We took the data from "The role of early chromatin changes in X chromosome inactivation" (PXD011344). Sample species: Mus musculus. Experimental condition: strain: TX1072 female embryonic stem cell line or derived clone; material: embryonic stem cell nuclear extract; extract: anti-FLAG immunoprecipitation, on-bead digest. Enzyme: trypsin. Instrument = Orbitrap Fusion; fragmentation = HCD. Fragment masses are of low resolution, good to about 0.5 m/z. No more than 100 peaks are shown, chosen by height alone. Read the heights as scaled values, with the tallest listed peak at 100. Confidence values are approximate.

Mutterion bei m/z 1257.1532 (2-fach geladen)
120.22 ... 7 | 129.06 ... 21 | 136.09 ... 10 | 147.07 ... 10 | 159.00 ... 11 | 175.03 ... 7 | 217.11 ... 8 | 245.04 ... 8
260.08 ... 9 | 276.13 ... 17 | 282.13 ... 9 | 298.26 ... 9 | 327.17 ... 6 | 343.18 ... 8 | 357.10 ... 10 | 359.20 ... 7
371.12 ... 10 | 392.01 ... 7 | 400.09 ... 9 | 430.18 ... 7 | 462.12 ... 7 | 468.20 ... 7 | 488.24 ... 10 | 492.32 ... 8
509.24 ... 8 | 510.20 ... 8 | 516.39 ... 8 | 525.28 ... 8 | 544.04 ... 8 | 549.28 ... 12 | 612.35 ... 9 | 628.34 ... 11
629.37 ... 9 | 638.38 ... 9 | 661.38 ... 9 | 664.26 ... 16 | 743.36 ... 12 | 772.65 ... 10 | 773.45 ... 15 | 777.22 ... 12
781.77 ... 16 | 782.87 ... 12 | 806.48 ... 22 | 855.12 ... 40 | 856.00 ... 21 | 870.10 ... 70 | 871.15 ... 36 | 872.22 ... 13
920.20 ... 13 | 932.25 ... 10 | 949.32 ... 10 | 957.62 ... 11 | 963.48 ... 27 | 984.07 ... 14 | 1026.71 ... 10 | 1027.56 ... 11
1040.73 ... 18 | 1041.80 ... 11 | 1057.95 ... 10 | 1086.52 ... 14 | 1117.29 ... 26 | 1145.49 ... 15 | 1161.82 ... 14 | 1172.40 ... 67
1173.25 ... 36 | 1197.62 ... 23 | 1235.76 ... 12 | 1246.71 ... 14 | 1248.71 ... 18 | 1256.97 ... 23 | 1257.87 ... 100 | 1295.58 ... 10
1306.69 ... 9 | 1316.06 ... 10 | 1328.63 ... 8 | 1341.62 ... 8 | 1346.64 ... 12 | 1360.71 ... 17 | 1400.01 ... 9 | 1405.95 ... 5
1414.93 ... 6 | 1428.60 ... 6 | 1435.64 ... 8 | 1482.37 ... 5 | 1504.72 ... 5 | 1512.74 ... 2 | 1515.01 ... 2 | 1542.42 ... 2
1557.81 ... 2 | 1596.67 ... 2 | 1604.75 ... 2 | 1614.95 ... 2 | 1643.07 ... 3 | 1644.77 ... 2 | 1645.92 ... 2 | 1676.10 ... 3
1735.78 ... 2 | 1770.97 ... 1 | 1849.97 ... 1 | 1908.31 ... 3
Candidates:
1. LKEATISTLETEGISYLDSSDIK - 0.99
Share of listed intensity explained: 19%; Bonds covered: 12 of 22; Protein: Microtubule-actin cross-linking factor 1, isoforms 1/2/3/4 (Macf1, Q9QXZ0); Protein positions: 3155-3177; Protein's organism: Mus musculus; Neutral mass: 2512.292 Da; Residues the ladder does not order: L1-E3, A4-S7, T8-L9, T11-E12, G13-I14, S15-Y16, S20-D21
Labelled peaks: 129.06: y1-H2O+ | 136.09: Y immonium | 147.07: y1+ | 260.08: y2+ | 343.18: a3+ | 357.10: y3-H2O+ | 371.12: b3+ | 462.12: y4+ | 525.28: b5-H2O+ | 549.28: y5+ | 628.34: a6+ | 638.38: b6-H2O+ | 664.26: y6+ | 743.36: b7+ | 777.22: y7+ | 957.62: b9+ | 1026.71: b19++ | 1027.56: y9+ | 1086.52: b10+ | 1197.62: y11+ | 1770.97: y16+ | 1849.97: b17+